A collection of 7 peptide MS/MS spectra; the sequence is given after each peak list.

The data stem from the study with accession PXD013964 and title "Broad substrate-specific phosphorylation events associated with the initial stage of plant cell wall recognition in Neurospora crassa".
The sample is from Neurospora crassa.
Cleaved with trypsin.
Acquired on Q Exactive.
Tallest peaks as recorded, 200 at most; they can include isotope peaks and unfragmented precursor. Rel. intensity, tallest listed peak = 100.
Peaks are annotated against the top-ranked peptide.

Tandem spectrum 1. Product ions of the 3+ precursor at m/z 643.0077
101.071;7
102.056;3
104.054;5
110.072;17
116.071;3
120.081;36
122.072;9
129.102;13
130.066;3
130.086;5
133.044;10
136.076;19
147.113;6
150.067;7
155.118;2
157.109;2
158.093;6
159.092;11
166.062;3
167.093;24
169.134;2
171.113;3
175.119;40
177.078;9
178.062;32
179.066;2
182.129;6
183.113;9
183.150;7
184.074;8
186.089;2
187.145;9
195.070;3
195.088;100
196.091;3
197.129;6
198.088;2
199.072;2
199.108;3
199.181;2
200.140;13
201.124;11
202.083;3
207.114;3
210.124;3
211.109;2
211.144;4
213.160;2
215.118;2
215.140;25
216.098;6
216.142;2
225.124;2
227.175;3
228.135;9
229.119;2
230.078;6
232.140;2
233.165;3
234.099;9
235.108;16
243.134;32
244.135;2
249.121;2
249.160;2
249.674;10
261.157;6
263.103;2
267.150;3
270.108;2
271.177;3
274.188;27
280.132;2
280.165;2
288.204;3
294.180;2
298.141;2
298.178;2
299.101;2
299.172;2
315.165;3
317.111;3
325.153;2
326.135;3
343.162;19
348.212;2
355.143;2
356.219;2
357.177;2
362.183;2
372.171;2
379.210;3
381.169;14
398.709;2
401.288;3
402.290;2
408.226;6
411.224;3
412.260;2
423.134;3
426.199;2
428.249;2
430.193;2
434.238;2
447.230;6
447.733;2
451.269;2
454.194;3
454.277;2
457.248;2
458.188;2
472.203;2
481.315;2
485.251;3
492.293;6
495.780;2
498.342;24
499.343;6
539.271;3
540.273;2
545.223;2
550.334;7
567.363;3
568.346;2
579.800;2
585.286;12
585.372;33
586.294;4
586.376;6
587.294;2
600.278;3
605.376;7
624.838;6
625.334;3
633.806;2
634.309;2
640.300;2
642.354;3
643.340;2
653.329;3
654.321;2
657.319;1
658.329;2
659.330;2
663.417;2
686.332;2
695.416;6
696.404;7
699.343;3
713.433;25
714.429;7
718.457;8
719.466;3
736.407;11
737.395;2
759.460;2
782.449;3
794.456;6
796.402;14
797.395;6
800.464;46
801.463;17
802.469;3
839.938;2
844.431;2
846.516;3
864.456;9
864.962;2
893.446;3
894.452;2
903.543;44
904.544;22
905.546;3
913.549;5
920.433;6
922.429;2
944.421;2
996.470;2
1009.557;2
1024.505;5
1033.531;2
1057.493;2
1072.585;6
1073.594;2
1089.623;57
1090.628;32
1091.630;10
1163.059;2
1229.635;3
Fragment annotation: 175.119 y1, 288.204 y2, 401.288 y3, 498.342 y4, 249.674 y4++, 585.372 y5, 713.433 y6, 800.464 y7, 913.549 y8, 243.134 b2, 356.219 b3, 585.286 b5, 157.109 y1-H2O, 158.093 y1-NH3, 271.177 y2-NH3, 481.315 y4-NH3, 567.363 y5-H2O, 568.346 y5-NH3, 695.416 y6-H2O, 696.404 y6-NH3, 348.212 y6-H2O++, 782.449 y7-H2O, 225.124 b2-H2O, 996.470 b9-H2O, 215.140 a2, 280.165 internal SPL-H2O, 298.178 internal SPL, 299.101 internal DSN-H2O, 315.165 internal SNL, 317.111 internal DSN, 343.162 internal LND, 357.177 internal ELN, 430.193 internal IDSN, 458.188 internal NDID, 472.203 internal ELND, 101.071 immonium Q, 102.056 immonium E, 216.142 a2 isotope, 244.135 b2 isotope, 499.343 y4 isotope, 586.294 b5 isotope, 586.376 y5 isotope, 587.294 b5 2nd isotope, 801.463 y7 isotope, 802.469 y7 2nd isotope
Peptide call: IELNDIDSNLSQSPLIR, very strong
Modifications: none | Source protein: Alpha-aminoadipate reductase (lys-3, Q1K933)

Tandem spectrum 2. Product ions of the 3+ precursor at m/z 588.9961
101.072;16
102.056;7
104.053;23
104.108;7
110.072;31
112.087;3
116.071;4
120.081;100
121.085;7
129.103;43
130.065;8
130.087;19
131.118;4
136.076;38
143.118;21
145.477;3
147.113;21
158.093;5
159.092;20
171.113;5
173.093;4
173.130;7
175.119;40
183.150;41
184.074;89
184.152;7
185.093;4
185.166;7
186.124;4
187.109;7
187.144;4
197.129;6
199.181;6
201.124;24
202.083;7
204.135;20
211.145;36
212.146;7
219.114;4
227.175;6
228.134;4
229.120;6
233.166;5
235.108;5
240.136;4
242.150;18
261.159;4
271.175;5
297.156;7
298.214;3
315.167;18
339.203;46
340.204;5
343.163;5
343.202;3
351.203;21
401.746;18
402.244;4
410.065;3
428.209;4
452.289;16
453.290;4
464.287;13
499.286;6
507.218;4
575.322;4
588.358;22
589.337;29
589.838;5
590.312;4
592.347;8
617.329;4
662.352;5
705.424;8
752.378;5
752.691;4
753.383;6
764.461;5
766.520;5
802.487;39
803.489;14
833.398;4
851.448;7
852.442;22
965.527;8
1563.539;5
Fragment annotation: 147.113 y1, 204.135 y2, 351.203 y3, 464.287 y4, 592.347 y5, 705.424 y6, 802.487 y7, 401.746 y7++, 202.083 b2, 315.167 b3, 499.286 b5, 662.352 b6, 129.103 y1-H2O, 130.087 y1-NH3, 186.124 y2-H2O, 187.109 y2-NH3, 575.322 y5-NH3, 184.074 b2-H2O, 297.156 b3-H2O, 143.118 internal GL-CO, 171.113 internal GL, 173.130 internal SL-CO, 183.150 internal LP-CO, 199.181 internal LL-CO, 201.124 internal SL, 211.145 internal LP, 227.175 internal LL, 233.166 internal IF-CO, 235.108 internal AY, 242.150 internal LQ, 261.159 internal IF, 298.214 internal LLA, 339.203 internal PLQ, 452.289 internal LPLQ, 101.072 immonium Q, 104.053 immonium M, 120.081 immonium F, 136.076 immonium Y, 121.085 immonium F isotope, 184.152 internal LP-CO isotope, 212.146 internal LP isotope, 340.204 internal PLQ isotope, 402.244 y7++ isotope, 453.290 internal LPLQ isotope, 803.489 y7 isotope
Peptide call: NSLLAYMGLPLQIFGK, very strong
Modifications: none | Source protein: LAlv9 family protein (NCU07023, V5IMN4)

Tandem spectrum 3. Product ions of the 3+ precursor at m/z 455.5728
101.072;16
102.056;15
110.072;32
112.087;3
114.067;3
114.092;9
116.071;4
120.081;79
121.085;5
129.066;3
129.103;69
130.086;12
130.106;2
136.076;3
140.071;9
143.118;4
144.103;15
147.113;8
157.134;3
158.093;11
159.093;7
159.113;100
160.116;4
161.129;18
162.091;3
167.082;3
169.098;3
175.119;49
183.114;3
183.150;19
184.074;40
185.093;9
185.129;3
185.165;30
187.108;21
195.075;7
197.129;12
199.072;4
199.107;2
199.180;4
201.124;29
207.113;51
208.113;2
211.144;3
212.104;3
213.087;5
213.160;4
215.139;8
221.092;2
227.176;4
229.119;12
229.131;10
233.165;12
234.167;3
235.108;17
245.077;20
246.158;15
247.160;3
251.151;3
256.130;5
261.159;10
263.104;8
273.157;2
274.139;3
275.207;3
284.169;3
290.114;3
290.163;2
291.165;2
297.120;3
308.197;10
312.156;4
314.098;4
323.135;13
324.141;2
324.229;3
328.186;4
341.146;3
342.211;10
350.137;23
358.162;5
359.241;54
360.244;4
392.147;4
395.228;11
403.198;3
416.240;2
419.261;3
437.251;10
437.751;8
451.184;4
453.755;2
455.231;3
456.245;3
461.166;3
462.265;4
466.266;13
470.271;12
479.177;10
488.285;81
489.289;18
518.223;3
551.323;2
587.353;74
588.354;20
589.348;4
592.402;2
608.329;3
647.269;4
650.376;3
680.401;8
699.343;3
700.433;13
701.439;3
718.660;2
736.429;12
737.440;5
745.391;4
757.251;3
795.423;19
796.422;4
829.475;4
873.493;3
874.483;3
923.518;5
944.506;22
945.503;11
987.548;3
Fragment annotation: 175.119 y1, 246.158 y2, 359.241 y3, 488.285 y4, 587.353 y5, 700.433 y6, 829.475 y7, 944.506 y8, 187.108 b2, 274.139 b3, 158.093 y1-NH3, 229.131 y2-NH3, 342.211 y3-NH3, 470.271 y4-H2O, 169.098 b2-H2O, 256.130 b3-H2O, 403.198 b4-H2O, 518.223 b5-H2O, 647.269 b6-H2O, 159.113 a2, 157.134 internal IA-CO, 185.129 internal IA, 185.165 internal IV-CO, 201.124 internal VE-CO, 207.113 internal SF-CO, 213.160 internal IV, 229.119 internal VE, 235.108 internal SF, 245.077 internal DE, 263.104 internal FD, 350.137 internal SFD, 358.162 internal DEI, 392.147 internal FDE, 479.177 internal SFDE, 102.056 immonium E, 112.087 immonium R-NH3, 120.081 immonium F, 121.085 immonium F isotope, 160.116 a2 isotope, 247.160 y2 isotope, 360.244 y3 isotope, 489.289 y4 isotope, 588.354 y5 isotope, 701.439 y6 isotope, 945.503 y8 isotope
Peptide call: SVSFDEIVEIAR, very strong
Modifications: none | Source protein: Large ribosomal subunit protein uL11 (rpl-12, Q9C285)

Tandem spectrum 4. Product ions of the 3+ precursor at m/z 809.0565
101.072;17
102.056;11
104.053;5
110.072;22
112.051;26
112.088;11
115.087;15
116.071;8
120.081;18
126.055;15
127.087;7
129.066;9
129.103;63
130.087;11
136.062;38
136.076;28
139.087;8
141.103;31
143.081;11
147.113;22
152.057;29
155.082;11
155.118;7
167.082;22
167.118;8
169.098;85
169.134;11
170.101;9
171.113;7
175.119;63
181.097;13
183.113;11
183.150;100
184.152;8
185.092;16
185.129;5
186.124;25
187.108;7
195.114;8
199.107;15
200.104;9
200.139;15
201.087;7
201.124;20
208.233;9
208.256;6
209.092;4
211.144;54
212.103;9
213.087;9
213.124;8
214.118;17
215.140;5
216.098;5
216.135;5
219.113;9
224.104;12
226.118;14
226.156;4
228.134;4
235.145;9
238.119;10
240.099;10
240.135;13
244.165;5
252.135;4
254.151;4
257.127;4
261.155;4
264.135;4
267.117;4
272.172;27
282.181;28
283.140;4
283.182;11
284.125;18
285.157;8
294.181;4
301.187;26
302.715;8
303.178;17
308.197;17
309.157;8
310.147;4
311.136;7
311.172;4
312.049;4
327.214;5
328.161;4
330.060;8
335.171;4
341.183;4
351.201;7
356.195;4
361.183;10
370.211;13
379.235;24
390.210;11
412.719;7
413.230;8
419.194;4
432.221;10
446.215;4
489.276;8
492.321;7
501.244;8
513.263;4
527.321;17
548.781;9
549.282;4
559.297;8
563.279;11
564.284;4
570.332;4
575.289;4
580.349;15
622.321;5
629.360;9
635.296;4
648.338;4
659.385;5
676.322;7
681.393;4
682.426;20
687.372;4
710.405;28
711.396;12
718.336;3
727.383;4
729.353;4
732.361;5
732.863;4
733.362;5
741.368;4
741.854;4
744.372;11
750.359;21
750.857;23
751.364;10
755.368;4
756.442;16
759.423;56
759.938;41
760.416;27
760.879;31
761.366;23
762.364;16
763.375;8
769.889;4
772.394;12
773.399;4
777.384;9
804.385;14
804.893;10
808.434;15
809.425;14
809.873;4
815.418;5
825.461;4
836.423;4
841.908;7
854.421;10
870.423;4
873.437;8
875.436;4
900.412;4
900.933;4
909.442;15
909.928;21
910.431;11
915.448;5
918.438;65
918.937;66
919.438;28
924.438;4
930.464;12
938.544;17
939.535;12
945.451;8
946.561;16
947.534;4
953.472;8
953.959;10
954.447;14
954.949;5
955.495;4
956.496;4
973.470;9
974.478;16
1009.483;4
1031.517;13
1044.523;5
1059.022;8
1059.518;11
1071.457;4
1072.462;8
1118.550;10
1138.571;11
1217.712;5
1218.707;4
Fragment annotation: 175.119 y1, 361.183 y3, 181.097 y3++, 432.221 y4, 211.144 b2, 308.197 b3, 492.321 b5, 501.244 y5-H3PO4, 772.394 y8-H3PO4, 873.437 y9-H3PO4, 930.464 y10-H3PO4, 1031.517 y11-H3PO4, 1118.550 y12-H3PO4, 918.438 y19-H3PO4++, 953.959 y20-H3PO4++, 1059.022 y22-H3PO4++, 769.889 b16-NH3++, 183.150 a2, 216.098 internal GTG, 282.181 internal PIA, 309.157 internal PPN, 379.235 internal PPIA, 446.215 internal PPNH, 102.056 immonium E, 110.072 immonium H, 112.088 immonium R-NH3, 184.152 a2 isotope, 283.182 internal PIA isotope, 773.399 y8-H3PO4 isotope, 918.937 y19-H3PO4++ isotope, 919.438 y19-H3PO4++ 2nd isotope, 1059.518 y22-H3PO4++ isotope
Peptide call: LPPIAPPNHSNASTGTGTLS[Phospho]AGER, strong or LPPIAPPNHSNASTGTGT[Phospho]LSAGER, very weak
The doubt is over which residue is modified.
Modifications: phosphorylation on S20 | Source protein: Uncharacterized protein (NCU05219, V5IP34)

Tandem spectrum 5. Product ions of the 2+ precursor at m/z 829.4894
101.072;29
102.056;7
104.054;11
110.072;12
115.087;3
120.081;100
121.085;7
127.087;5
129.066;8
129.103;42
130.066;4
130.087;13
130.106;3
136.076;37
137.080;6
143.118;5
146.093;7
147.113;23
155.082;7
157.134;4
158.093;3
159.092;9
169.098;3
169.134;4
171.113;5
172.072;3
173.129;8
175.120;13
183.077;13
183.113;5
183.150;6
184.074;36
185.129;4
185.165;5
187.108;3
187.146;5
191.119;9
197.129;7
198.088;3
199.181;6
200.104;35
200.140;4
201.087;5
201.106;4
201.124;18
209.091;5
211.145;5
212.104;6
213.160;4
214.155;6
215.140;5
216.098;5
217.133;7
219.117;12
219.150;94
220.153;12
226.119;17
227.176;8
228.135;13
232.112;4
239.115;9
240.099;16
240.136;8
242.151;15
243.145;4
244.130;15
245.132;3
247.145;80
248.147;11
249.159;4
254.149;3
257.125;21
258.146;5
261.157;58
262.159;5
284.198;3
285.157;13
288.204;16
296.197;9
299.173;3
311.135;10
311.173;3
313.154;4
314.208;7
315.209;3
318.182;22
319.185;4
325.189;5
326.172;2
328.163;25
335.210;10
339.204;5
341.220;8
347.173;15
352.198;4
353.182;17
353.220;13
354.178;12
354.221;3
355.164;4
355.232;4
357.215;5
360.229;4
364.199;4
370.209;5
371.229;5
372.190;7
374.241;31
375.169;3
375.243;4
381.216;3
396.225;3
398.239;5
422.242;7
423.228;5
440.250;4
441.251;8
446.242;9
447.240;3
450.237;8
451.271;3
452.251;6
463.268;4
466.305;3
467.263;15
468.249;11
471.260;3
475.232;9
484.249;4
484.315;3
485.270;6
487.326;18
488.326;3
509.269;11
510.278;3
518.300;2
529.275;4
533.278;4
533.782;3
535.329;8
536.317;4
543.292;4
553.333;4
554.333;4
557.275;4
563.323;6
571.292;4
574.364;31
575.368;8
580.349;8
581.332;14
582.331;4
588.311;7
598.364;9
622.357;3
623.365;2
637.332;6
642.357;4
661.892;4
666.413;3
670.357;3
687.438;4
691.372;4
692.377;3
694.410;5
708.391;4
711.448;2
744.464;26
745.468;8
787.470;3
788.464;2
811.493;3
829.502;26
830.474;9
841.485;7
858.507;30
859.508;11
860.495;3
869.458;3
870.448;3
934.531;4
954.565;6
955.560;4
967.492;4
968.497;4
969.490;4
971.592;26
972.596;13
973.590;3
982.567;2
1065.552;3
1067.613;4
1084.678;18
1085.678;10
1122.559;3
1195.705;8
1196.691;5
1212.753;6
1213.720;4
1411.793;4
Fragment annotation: 147.113 y1, 261.157 y2, 374.241 y3, 487.326 y4, 574.364 y5, 687.438 y6, 744.464 y7, 858.507 y8, 971.592 y9, 1084.678 y10, 247.145 b2, 318.182 b3, 446.242 b4, 129.103 y1-H2O, 130.087 y1-NH3, 243.145 y2-H2O, 244.130 y2-NH3, 357.215 y3-NH3, 841.485 y8-NH3, 954.565 y9-NH3, 1195.705 y11-NH3, 598.364 y11-NH3++, 661.892 y12-H2O++, 557.275 b5-NH3, 670.357 b6-NH3, 219.150 a2, 143.118 internal GL-CO, 171.113 internal GL, 172.072 internal NG, 173.129 internal LS-CO, 183.113 internal LS-H2O, 199.181 internal LL-CO, 200.104 internal AQ, 200.140 internal LN-CO, 201.124 internal LS, 214.155 internal QL-CO, 227.176 internal LL, 228.135 internal LN, 240.136 internal GLS-H2O, 242.151 internal QL, 257.125 internal QQ, 258.146 internal GLS, 285.157 internal LNG, 296.197 internal LSL-H2O, 314.208 internal LSL, 328.163 internal AQQ, 341.220 internal LLN, 347.173 internal FAQ, 370.209 internal QQL, 371.229 internal GLSL, 372.190 internal NGLS, 398.239 internal LLNG, 475.232 internal FAQQ, 101.072 immonium Q, 120.081 immonium F, 121.085 immonium F isotope, 130.106 y1-H2O isotope, 201.106 internal AQ isotope, 220.153 a2 isotope, 245.132 y2-NH3 isotope, 248.147 b2 isotope, 262.159 y2 isotope, 315.209 internal LSL isotope, 319.185 b3 isotope, 375.243 y3 isotope, 488.326 y4 isotope, 575.368 y5 isotope, 745.468 y7 isotope, 859.508 y8 isotope, 955.560 y9-NH3 isotope, 972.596 y9 isotope, 1085.678 y10 isotope
Peptide call: VFAQQLLNGLSLLNK, very strong
Modifications: none | Source protein: Protein kinase Yak1 (prk-2, Q7SBT7)

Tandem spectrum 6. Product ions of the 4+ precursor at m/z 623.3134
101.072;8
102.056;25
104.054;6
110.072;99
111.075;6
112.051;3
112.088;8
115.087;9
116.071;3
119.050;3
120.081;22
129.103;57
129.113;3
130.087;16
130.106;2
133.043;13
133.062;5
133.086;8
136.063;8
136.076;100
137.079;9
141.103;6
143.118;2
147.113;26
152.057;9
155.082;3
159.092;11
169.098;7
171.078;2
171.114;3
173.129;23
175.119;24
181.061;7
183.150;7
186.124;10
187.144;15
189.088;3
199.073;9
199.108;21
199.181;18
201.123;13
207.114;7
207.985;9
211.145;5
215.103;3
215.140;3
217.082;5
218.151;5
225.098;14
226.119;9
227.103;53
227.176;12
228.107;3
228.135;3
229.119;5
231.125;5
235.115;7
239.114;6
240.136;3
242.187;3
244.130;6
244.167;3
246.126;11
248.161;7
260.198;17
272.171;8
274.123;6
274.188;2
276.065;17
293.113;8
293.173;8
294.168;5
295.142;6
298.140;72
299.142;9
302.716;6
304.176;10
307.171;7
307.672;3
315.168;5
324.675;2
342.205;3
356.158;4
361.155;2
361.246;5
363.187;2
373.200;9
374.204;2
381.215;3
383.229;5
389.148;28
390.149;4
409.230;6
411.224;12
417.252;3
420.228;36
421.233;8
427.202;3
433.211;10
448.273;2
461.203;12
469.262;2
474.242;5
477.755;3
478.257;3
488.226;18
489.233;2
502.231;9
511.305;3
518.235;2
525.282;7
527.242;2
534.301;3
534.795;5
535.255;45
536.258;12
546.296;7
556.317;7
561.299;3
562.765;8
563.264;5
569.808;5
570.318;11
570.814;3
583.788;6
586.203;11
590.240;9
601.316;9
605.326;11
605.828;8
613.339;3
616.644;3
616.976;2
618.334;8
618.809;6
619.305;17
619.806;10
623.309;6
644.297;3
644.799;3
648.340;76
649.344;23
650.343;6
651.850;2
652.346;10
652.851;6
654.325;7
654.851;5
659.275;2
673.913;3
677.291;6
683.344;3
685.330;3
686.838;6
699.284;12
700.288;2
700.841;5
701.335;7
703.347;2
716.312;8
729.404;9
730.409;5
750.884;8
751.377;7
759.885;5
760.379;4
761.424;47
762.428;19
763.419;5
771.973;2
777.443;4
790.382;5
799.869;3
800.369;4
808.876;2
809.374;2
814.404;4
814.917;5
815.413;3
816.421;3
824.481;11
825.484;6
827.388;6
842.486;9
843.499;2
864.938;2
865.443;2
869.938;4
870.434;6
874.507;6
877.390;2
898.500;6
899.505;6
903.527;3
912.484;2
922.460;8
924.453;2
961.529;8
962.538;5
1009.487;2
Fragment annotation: 147.113 y1, 260.198 y2, 420.228 y3, 535.255 y4, 648.340 y5, 324.675 y5++, 761.424 y6, 381.215 y6++, 874.507 y7, 961.529 y8, 304.176 b2, 586.203 b4, 699.284 b5, 827.388 b6, 583.788 b9++, 619.305 b10++, 700.841 b11++, 808.876 b13++, 129.103 y1-H2O, 130.087 y1-NH3, 242.187 y2-H2O, 518.235 y4-NH3, 654.325 y11-NH3++, 373.200 b3-H3PO4, 488.226 b4-H3PO4, 601.316 b5-H3PO4, 729.404 b6-H3PO4, 842.486 b7-H3PO4, 922.460 b7-H2O, 534.795 b9-H3PO4++, 570.318 b10-H3PO4++, 651.850 b11-H3PO4++, 759.885 b13-H3PO4++, 799.869 b13-H2O++, 800.369 b13-NH3++, 129.113 a1, 618.809 parent-H2O++++, 298.140 internal PEA, 342.205 internal ILD, 389.148 internal LDC[Carbamidomethyl], 411.224 internal IPEA, 461.203 internal PEAY, 502.231 internal ILDC[Carbamidomethyl], 102.056 immonium E, 112.088 immonium R-NH3, 120.081 immonium F, 133.043 immonium C(cam), 136.076 immonium Y, 130.106 y1-H2O isotope, 137.079 immonium Y isotope, 299.142 internal PEA isotope, 374.204 b3-H3PO4 isotope, 390.149 internal LDC[Carbamidomethyl] isotope, 421.233 y3 isotope, 489.233 b4-H3PO4 isotope, 536.258 y4 isotope, 619.806 b10++ isotope, 649.344 y5 isotope, 650.343 y5 2nd isotope, 700.288 b5 isotope, 730.409 b6-H3PO4 isotope, 762.428 y6 isotope, 809.374 b13++ isotope, 962.538 y8 isotope
Peptide call: RFS[Phospho]DLKIPEAYESLILDC[Carbamidomethyl]LK, very strong
Modifications: phosphorylation on S3 and carbamidomethylation on C18 | Source protein: Glucose-6-phosphate 1-dehydrogenase (NCU09111, Q7RV86)

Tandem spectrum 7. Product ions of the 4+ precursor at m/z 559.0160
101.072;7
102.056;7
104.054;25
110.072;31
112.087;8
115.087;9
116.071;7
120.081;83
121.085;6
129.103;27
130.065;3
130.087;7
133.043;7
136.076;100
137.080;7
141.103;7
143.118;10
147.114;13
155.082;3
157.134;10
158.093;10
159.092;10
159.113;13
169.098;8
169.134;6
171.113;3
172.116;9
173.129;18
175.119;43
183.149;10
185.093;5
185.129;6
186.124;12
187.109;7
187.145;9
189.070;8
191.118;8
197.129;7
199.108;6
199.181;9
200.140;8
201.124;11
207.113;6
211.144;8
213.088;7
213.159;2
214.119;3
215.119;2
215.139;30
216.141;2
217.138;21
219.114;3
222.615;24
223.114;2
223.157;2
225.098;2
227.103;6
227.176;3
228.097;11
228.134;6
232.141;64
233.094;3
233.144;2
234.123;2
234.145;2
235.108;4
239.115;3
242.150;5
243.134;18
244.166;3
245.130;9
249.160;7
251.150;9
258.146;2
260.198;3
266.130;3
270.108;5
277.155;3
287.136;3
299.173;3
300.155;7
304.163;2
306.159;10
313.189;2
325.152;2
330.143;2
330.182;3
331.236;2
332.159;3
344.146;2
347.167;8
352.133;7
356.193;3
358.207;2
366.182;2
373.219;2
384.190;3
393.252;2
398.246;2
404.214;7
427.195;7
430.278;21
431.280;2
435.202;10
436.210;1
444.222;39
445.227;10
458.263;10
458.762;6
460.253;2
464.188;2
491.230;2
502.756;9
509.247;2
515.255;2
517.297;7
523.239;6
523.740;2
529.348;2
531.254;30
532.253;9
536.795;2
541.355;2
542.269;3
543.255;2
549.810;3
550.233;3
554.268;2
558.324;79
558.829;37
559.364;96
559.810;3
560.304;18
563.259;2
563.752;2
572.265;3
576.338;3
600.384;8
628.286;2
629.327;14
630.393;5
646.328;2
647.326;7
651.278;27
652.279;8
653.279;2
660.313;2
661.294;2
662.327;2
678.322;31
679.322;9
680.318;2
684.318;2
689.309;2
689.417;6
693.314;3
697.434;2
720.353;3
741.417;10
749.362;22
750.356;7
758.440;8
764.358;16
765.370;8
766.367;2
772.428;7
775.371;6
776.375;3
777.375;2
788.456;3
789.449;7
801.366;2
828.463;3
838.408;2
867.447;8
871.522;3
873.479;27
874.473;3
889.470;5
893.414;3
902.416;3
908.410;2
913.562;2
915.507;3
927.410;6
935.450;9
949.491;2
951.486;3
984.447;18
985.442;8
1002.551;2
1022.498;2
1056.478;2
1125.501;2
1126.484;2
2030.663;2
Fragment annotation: 175.119 y1, 232.141 y2, 347.167 y3, 444.222 y4, 222.615 y4++, 531.254 y5, 266.130 y5++, 678.322 y6, 749.362 y7, 935.450 y9, 243.134 b2, 300.155 b3, 693.314 b13++, 158.093 y1-NH3, 330.143 y3-NH3, 427.195 y4-NH3, 660.313 y6-H2O, 661.294 y6-NH3, 366.182 y7-H2O++, 684.318 b13-H2O++, 215.139 a2, 143.118 internal VA-CO, 155.082 internal GP, 159.113 internal SV-CO, 169.098 internal SV-H2O, 171.113 internal VA, 185.093 internal SP, 187.109 internal SV, 191.118 internal AF-CO, 207.113 internal FS-CO, 213.088 internal PD, 219.114 internal AF, 235.108 internal FS, 258.146 internal SVA, 270.108 internal GPD, 332.159 internal FSP, 102.056 immonium E, 110.072 immonium H, 112.087 immonium R-NH3, 120.081 immonium F, 136.076 immonium Y, 121.085 immonium F isotope, 137.080 immonium Y isotope, 216.141 a2 isotope, 223.114 y4++ isotope, 233.144 y2 isotope, 445.227 y4 isotope, 532.253 y5 isotope, 679.322 y6 isotope
Peptide call: LEGPDGHKDSVYSVAFSPDGR, very strong
Modifications: none | Source protein: Transcriptional repressor rco-1 (rco-1, P78706)